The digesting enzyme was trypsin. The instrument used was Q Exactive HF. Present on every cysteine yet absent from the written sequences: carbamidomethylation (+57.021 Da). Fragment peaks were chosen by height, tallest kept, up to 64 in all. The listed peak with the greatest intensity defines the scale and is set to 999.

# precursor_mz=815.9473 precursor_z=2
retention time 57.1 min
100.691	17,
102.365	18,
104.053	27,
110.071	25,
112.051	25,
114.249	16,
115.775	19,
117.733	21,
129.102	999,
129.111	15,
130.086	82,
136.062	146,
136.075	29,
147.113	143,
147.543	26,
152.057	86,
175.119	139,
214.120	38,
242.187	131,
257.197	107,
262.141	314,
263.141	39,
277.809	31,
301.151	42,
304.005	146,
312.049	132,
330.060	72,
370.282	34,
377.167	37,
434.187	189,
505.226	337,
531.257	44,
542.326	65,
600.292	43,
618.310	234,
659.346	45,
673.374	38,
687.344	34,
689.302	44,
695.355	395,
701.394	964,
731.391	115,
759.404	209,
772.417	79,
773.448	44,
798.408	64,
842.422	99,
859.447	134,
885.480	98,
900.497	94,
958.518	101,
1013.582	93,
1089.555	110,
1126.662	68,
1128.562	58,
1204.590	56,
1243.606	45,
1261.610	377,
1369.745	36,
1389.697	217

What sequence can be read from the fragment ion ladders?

The precursor m/z of 815.9473 at charge 2+ translates to a neutral mass of 1629.880 Da.

y series read C-terminus first; origin at water plus a proton (19.018):
y1 147.113: +128.095 = K
y2 262.141: +115.028 = D
y3 377.167: +115.026 = D
y4 434.187: +57.020 = G
y5 505.226: +71.039 = A
y6 618.310: +113.084 = L/I
y7 731.391: +113.081 = L/I
y8 859.447: +128.056 = Q
y9 958.518: +99.071 = V
y10 1089.555: +131.037 = M
y11 1204.590: +115.035 = D
y12 1261.610: +57.020 = G
y13 1389.697: +128.087 = K
From the last y ion to the whole peptide (MH+): 241.19 = a gap, perhaps K + L/I

b ladder from the N-terminus, baseline proton = 1.007:
b2 242.187: +241.180 = a gap, perhaps K + L/I
b3 370.282: +128.095 = K
b5 542.326: +172.044 = a gap, perhaps D + G
b6 673.374: +131.048 = M
b8 900.497: +227.123 = a gap, perhaps A + R, or L/I + N, or Q + V
b9 1013.582: +113.085 = L/I
b10 1126.662: +113.080 = L/I
b 1369.745: +243.083 = a gap, perhaps D + Q, or E + N, or G + W
MH+ minus water minus the last b ion: 243.13 = a gap, perhaps D + K, or R + S

The steps fix [241.180]KGDMVQLLAGDDK, where a mass stands for residues that they leave open. Leu and Ile weigh the same, so both are written L.

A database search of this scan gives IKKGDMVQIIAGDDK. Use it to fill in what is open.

IK weighs 241.179, for the gap of 241.180.
Peptide mass: 1629.876 Da (calculated).

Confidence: 0.99
Ions assigned:
* 147.113 = y1
* 262.141 = y2
* 377.167 = y3
* 434.187 = y4
* 505.226 = y5
* 618.310 = y6
* 731.391 = y7
* 859.447 = y8
* 958.518 = y9
* 1089.555 = y10
* 1204.590 = y11
* 1261.610 = y12
* 1389.697 = y13
* 695.355 = y13²⁺
* 759.404 = y14²⁺
* 242.187 = b2
* 370.282 = b3
* 542.326 = b5
* 673.374 = b6
* 900.497 = b8
* 1013.582 = b9
* 1126.662 = b10
* 1369.745 = b13
* 129.102 = y1-H2O
* 130.086 = y1-NH3
* 600.292 = y6-H2O
* 842.422 = y8-NH3
* 1243.606 = y12-H2O
* 257.197 = int. KK
* 301.151 = int. KGD
* 104.053 = M immonium